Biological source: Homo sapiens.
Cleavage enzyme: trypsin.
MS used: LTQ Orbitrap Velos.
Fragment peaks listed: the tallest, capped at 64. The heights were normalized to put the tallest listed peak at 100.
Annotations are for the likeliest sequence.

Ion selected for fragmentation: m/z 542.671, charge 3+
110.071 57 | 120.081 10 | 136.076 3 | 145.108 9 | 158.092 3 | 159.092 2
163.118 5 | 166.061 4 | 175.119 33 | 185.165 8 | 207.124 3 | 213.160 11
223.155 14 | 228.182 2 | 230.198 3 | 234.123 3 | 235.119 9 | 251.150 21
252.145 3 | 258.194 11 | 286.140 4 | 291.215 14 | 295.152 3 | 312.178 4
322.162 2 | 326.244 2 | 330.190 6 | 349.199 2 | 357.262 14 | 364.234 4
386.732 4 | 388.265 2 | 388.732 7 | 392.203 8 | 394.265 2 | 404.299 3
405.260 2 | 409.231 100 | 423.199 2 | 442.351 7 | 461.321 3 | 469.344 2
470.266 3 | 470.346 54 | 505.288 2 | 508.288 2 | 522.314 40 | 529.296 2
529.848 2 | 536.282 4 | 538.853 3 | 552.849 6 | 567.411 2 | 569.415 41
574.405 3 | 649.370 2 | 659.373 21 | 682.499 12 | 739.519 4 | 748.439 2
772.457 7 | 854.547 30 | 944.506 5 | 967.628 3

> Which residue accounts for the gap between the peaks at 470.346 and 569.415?
A difference of 99.069 is observed; it matches valine (V), residue mass 99.068.

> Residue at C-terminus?
It is arginine (R).

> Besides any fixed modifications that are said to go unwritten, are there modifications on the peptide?
Yes (an iTRAQ 4-plex tag on the N-terminus).

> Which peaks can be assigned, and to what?
175.119: y1 +R
312.178: y2 +H
409.231: y3 +P
522.314: y4 +I
659.373: y5 +H
330.190: y5++
772.457: y6 +L
386.732: y6++
944.506: y8 +GD
529.296: y9++ +L
258.194: b1 +(itraq4)-L
357.262: b2 +V
470.346: b3 +L
569.415: b4 +V
682.499: b5 +L
739.519: b6 +G
854.547: b7 +D
967.628: b8 +L
552.849: b9++ +H
158.092: y1-NH3
295.152: y2-NH3
392.203: y3-NH3
505.288: y4-NH3
230.198: a1
442.351: a3
185.165: VL-CO internal
207.124: PH-CO internal
213.160: VL internal
223.155: LH-CO internal
235.119: PH internal
251.150: LH internal
286.140: LGD internal
326.244: LVL internal
364.234: LHI internal
423.199: GDLH internal
110.071: immonium H
145.108: whole tag

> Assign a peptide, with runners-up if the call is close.
(itraq4)-LVLVLGDLHIPHR (99%)

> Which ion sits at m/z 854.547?
The peak at m/z 854.547 comes from b7, that is, the first 7 residues (LVLVLGD), charge 1+.

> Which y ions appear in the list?
y1, y2, y3, y4, y5, y6, y8 and y9.